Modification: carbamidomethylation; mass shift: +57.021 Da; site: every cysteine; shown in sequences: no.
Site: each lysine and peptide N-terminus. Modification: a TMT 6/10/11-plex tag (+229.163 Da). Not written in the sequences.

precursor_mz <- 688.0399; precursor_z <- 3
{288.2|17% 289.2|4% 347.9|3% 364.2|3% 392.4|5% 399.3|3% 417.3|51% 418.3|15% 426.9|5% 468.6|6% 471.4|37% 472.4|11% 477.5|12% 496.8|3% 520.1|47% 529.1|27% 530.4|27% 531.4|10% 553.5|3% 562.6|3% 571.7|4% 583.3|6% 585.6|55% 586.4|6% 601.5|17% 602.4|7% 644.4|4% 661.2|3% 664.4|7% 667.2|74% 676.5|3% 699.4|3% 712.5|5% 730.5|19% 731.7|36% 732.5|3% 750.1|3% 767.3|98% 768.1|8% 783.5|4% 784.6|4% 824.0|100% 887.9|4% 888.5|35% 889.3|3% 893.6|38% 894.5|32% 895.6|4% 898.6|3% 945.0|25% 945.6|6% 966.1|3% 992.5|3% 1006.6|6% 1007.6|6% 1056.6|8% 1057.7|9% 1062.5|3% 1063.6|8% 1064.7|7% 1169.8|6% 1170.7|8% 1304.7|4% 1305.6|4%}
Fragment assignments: y(2)+ 288.2, y(3)+ 417.3, y(4)+ 530.4, y(5)+ 601.5, y(6)+ 730.5, y(7)+ 893.6, y(8)+ 1006.6, y(9)+ 1063.6, b(3)+ 471.4, b(7)+ 783.5, b(8)+ 898.6, b(10)+ 1056.6, b(10)++ 529.1, b(11)+ 1169.8, b(11)++ 585.6, b(12)++ 667.2, b(13)++ 731.7, b(14)++ 767.3, b(17)++ 945.0, y(3)-H2O+ 399.3, b(10)-H2O++ 520.1, y(3)+ isotope 418.3, b(3)+ isotope 472.4, y(4)+ isotope 531.4, y(5)+ isotope 602.4
Suggested sequence: AAVPSGAS(fo)TGIYEALELR, weak, 60% or AAVPSGAST(fo)GIYEALELR, very weak, 20% or AAVPS(fo)GASTGIYEALELR, very weak, 5%
Positional isomers that this scan does not fully resolve.

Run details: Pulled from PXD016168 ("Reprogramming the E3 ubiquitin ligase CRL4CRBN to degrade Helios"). The sample is from Homo sapiens. Recorded for this sample: run type: fraction series; strain: Jurkat; material: cells; health: T-cell acute lymphoblastic leukemia cell line; time: 4 hours; tmt channels: vehicle (DMSO) x3, ALV1 1 µM, ALV2 1 µM; fraction: 12. Cleavage enzyme: trypsin. Mass spectrometer Orbitrap Fusion Lumos, fragmentation CID. Fragment masses are of low resolution, good to about 0.5 m/z.